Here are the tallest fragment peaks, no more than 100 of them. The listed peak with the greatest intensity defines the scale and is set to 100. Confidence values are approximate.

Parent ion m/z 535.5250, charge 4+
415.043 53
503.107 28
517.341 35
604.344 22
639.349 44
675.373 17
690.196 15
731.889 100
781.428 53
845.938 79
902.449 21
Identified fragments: y4 (517.341); y11++ (639.349); y13++ +NA (731.889); y14++ +V (781.428); y15++ +E (845.938)
What it could be:
  TFAEEVNAAFRDAAEKELK 0.90
Formula: C94H147N25O32
Mass error: +3.0 ppm
Matched intensity: 67%
Bond coverage: 5 of 18
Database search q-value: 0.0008
Observed mass: 2138.071 Da

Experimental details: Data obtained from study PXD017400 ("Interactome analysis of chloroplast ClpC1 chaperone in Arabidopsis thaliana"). Taxonomy: Arabidopsis thaliana. Recorded for this sample: material: rosette leaf, StrepTactin affinity eluate. Enzyme used for proteolysis: trypsin. Data acquired on Q Exactive.